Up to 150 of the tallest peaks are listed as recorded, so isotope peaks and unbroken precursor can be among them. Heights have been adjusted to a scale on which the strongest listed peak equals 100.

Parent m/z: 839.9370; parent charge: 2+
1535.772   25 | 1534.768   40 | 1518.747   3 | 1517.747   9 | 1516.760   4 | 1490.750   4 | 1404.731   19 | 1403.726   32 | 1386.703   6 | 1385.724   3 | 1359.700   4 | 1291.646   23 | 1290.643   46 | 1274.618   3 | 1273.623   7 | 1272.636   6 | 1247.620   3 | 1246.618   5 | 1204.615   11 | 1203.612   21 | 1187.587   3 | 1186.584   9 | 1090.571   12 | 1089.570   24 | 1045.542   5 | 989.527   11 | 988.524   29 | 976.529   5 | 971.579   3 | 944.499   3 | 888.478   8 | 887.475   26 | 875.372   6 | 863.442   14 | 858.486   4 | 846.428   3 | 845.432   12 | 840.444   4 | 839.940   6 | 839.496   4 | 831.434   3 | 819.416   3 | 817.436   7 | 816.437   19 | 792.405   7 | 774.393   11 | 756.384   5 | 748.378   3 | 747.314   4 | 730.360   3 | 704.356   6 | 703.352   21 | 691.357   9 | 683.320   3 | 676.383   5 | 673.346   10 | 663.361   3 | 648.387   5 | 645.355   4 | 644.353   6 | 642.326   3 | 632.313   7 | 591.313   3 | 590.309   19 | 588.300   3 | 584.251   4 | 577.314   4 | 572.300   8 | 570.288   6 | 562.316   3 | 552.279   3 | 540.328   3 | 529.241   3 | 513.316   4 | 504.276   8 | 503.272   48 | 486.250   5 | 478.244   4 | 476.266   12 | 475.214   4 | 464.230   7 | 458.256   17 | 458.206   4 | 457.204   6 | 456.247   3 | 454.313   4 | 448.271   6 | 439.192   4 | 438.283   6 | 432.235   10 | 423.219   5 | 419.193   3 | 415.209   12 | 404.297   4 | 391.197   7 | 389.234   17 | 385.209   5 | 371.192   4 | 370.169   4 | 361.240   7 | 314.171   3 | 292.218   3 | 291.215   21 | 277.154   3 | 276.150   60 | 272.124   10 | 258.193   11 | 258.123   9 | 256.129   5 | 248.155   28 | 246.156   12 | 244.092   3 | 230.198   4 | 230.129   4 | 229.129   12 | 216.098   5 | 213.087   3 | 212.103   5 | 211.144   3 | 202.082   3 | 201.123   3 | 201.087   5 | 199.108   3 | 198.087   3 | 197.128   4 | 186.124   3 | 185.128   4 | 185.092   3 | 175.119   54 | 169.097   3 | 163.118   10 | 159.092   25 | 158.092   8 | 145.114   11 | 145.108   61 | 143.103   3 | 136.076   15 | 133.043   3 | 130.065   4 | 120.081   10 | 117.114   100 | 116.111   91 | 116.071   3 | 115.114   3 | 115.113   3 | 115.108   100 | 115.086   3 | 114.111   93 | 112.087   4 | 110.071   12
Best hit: [iTRAQ4plex]-MLSNTTAIAEAWAR
Confidence: almost certain
Other candidates: none in contention
Mods: an iTRAQ 4-plex tag on the N-terminus
Elemental formula: C70[13C]3H119N20[15N]O22S
Theoretical neutral mass: 1677.8630 Da
Mass error: -2.1 ppm
Cleavages seen: 13 of 13
Specificity: one end was not made by the enzyme
Stretches of unproven order: none
Peak annotations:
112.087,immonium R-NH3
114.111,reporter
115.108,reporter
115.113,reporter
115.114,reporter
116.111,reporter
117.114,reporter
145.108,intact tag
158.092,y1-NH3
159.092,immonium W
175.119,y1
185.128,internal AI
198.087,internal NT-H2O
201.087,internal AE
201.123,internal LS
202.082,internal SN
216.098,internal NT
229.129,y2-NH3
230.129,internal AW-CO
246.156,y2
248.155,a1
258.123,internal AW
272.124,internal AEA
276.150,b1
277.154,b1 iso1
314.171,internal IAE
361.240,a2
385.209,internal AIAE
389.234,b2
415.209,y3-NH3
432.235,y3
448.271,a3
458.206,internal AEAW
458.256,b3-H2O
476.266,b3
486.250,y4-NH3
503.272,y4
504.276,y4 iso1
562.316,a4
572.300,b4-H2O
590.309,b4
591.313,b4 iso1
632.313,y5
663.361,a5
673.346,b5-H2O
691.357,b5
703.352,y6
704.356,y6 iso1
774.393,b6-H2O
792.405,b6
816.437,y7
817.436,y7 iso1
839.940,prec++
840.444,prec++ iso1
845.432,b7-H2O
846.428,b7-H2O iso1
863.442,b7
887.475,y8
888.478,y8 iso1
976.529,b8
988.524,y9
989.527,y9 iso1
1089.570,y10
1090.571,y10 iso1
1186.584,y11-NH3
1187.587,y11-NH3 iso1
1203.612,y11
1204.615,y11 iso1
1272.636,y12-H2O
1273.623,y12-NH3
1274.618,y12-NH3 iso1
1290.643,y12
1291.646,y12 iso1
1385.724,y13-H2O
1386.703,y13-NH3
1403.726,y13
1404.731,y13 iso1

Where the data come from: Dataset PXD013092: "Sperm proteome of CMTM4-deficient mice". Source species: Mus musculus. Experimental condition: material: sperm; itraq mix: Cmtm4 knockout and wild type. The peptides come from proteins digested with trypsin. Source instrument: Q Exactive.